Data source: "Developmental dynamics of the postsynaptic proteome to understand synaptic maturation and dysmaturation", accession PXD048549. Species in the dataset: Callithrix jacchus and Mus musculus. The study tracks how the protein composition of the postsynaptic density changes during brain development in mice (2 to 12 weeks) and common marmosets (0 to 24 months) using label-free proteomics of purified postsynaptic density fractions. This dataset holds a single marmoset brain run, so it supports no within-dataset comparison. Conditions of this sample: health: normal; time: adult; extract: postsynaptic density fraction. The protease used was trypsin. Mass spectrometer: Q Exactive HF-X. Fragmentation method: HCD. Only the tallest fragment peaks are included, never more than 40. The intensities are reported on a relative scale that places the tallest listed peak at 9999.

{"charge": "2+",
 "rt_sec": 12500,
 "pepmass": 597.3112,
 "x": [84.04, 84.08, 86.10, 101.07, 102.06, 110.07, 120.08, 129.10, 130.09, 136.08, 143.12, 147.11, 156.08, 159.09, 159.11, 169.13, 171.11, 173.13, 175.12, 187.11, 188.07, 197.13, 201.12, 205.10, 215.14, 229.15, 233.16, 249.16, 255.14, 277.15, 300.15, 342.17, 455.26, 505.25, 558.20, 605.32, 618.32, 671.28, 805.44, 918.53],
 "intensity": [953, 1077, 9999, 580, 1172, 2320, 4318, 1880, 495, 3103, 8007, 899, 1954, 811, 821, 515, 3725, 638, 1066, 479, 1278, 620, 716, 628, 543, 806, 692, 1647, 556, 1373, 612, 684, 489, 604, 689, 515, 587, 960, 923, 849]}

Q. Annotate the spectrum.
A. y1 at 156.08; y2 at 255.14; y3 at 342.17; y4 at 455.26; y5 at 618.32; b2 at 171.11; b3 at 300.15; a2 at 143.12; internal SV-CO at 159.11; internal LS-CO at 173.13; internal SV at 187.11; internal LS at 201.12; internal YL-CO at 249.16; internal YL at 277.15; E-H2O immonium at 84.04; L/I immonium at 86.10; E immonium at 102.06; H immonium at 110.07; Y immonium at 136.08

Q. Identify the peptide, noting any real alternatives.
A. GLEYLYLSVH
ID confidence: high, 99%

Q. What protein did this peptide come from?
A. Cytoplasmic dynein 1 light intermediate chain 2 (Dync1li2, Q6PDL0, Mus musculus), residues 85 to 94 (other genes whose proteins hold it: 1).

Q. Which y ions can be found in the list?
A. y1, y2, y3, y4 and y5.

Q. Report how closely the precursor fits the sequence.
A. Calculation gives m/z 597.3137, hence an error of -4.2 ppm.